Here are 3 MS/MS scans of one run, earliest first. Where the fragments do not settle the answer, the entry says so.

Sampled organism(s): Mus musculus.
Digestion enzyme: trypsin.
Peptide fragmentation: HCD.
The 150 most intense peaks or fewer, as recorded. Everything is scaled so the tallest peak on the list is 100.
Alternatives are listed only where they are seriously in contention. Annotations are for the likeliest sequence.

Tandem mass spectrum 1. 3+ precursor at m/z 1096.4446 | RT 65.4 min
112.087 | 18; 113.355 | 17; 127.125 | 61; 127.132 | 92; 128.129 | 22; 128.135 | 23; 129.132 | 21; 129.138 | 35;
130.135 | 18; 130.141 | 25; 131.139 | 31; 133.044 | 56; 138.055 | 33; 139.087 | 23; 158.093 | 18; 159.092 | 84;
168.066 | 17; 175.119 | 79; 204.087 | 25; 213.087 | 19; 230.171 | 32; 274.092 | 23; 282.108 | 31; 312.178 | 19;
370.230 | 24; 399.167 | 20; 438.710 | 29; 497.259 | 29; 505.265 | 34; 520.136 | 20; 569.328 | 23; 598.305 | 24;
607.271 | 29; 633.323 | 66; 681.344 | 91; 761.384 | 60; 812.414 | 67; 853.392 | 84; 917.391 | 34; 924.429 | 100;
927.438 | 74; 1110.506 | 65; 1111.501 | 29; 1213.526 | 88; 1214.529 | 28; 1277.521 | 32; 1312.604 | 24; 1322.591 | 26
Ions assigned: 175.119 y1 | 312.178 y2 | 497.259 y4 | 598.305 y5 | 917.391 y8 | 505.265 b3 | 633.323 b4 | 761.384 b5 | 1277.521 b10 | 158.093 y1-NH3 | 681.344 y6-CH4SO | 853.392 y8-CH4SO | 924.429 y9-CH4SO | 1110.506 y10-CH4SO | 1322.591 y12-CH4SO | 370.230 b2-CH4SO | 569.328 b4-CH4SO | 812.414 b6-CH4SO | 927.438 b7-CH4SO | 1213.526 b10-CH4SO | 1312.604 b11-CH4SO | 399.167 PDW internal | 112.087 imm(R-NH3) | 133.044 imm(C(cam)) | 159.092 imm(W) | 230.171 intact tag | 127.125 tag reporter | 127.132 tag reporter | 128.129 tag reporter | 128.135 tag reporter | 129.132 tag reporter | 129.138 tag reporter | 130.135 tag reporter | 130.141 tag reporter | 131.139 tag reporter | 1111.501 y10-CH4SO isotope | 1214.529 b10-CH4SO isotope
Rank 1: [+229.1629]-M[+15.9949]GAQQDDGNDVC[+57.0215]PTS[+79.9663]PDWAGDM[+15.9949]TQGHR
Confidence: medium, 65%
Also possible: [+229.1629]-M[+15.9949]GAQQDDGNDVC[+57.0215]PT[+79.9663]SPDWAGDM[+15.9949]TQGHR [very low, 20%]
Too few site-determining ions to place the modification firmly.

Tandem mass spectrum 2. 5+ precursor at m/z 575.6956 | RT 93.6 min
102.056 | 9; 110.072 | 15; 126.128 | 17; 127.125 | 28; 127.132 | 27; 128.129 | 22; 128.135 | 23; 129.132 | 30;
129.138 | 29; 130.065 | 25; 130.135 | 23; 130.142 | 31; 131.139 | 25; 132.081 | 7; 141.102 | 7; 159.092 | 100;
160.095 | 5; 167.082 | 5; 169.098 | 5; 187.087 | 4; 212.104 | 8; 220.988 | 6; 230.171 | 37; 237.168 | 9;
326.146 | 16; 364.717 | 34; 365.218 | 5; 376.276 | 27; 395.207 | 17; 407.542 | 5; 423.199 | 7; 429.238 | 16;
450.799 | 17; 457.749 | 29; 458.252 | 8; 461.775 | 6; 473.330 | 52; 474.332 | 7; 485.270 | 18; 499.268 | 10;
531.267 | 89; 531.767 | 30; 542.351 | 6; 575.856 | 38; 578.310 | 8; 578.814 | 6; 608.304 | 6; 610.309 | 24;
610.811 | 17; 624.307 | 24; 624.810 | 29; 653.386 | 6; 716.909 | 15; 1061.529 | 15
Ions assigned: 376.276 y1 | 473.330 y2 | 237.168 y2^2+ | 364.717 b4^2+ | 429.238 b5^2+ | 457.749 b6^2+ | 1061.529 b7 | 531.267 b7^2+ | 624.307 b8^2+ | 542.351 y3-H3PO4 | 716.909 y11-H3PO4^2+ | 212.104 PN internal | 326.146 PNN internal | 423.199 PPNN internal | 102.056 imm(E) | 159.092 imm(W) | 230.171 intact tag | 126.128 tag reporter | 127.125 tag reporter | 127.132 tag reporter | 128.129 tag reporter | 128.135 tag reporter | 129.132 tag reporter | 129.138 tag reporter | 130.135 tag reporter | 130.142 tag reporter | 131.139 tag reporter | 160.095 imm(W) isotope | 365.218 b4^2+ isotope | 458.252 b6^2+ isotope | 474.332 y2 isotope | 531.767 b7^2+ isotope | 624.810 b8^2+ isotope
Rank 1: [+229.1629]-RQVDEGM[+15.9949]WPPPNNLLNQS[+79.9663]PK[+229.1629]
Confidence: fairly high, 90%
PTMs: a TMT 6/10/11-plex tag on the N-terminus, oxidation on M7, phosphorylation on S18 and a TMT 6/10/11-plex tag on K20; Intensity explained: 77%; Backbone bonds with an ion: 7 of 19

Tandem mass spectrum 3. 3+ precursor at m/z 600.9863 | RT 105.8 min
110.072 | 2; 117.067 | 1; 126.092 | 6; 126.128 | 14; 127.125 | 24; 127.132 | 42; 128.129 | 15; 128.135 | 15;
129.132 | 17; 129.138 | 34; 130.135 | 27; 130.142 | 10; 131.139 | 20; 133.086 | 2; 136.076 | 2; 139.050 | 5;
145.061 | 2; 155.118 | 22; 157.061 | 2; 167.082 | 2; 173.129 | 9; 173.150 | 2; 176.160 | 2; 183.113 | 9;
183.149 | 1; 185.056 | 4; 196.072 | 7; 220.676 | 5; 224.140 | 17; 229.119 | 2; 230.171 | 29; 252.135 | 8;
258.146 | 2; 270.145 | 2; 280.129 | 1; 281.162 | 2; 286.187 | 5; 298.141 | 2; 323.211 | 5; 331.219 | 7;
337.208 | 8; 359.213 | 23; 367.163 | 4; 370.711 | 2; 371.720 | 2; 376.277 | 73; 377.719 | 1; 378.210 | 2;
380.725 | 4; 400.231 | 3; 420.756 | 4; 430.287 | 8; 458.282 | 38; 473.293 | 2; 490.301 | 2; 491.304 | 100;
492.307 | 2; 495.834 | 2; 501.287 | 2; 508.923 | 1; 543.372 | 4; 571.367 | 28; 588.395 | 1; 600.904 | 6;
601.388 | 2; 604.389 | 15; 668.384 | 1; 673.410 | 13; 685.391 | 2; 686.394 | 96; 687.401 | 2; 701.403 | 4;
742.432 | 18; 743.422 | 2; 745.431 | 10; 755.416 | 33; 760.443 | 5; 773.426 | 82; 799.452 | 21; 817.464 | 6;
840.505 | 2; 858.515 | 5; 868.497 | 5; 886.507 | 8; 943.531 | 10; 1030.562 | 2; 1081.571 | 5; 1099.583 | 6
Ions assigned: 376.277 y1 | 491.304 y2 | 604.389 y3 | 359.213 b1 | 458.282 b2 | 571.367 b3 | 686.394 b4 | 773.426 b5 | 886.507 b6 | 943.531 b7 | 1030.562 b8 | 473.293 y2-H2O | 673.410 y4-H3PO4 | 337.208 y4-H3PO4^2+ | 760.443 y5-H3PO4 | 380.725 y5-H3PO4^2+ | 817.464 y6-H3PO4 | 668.384 b4-H2O | 755.416 b5-H2O | 868.497 b6-H2O | 1099.583 b9-H3PO4 | 331.219 a1 | 430.287 a2 | 543.372 a3 | 745.431 a5 | 858.515 a6 | 117.067 GS-CO internal | 145.061 GS internal | 229.119 LD internal | 258.146 SLG internal | 230.171 intact tag | 126.128 tag reporter | 127.125 tag reporter | 127.132 tag reporter | 128.129 tag reporter | 128.135 tag reporter | 129.132 tag reporter | 129.138 tag reporter | 130.135 tag reporter | 130.142 tag reporter | 131.139 tag reporter | 492.307 y2 isotope | 687.401 b4 isotope
Rank 1: [+229.1629]-EVLDSLGSS[+79.9663]LDK[+229.1629]
Confidence: high, 99%
PTMs: a TMT 6/10/11-plex tag on the N-terminus, phosphorylation on S9 and a TMT 6/10/11-plex tag on K12; Intensity explained: 80%; Backbone bonds with an ion: 11 of 11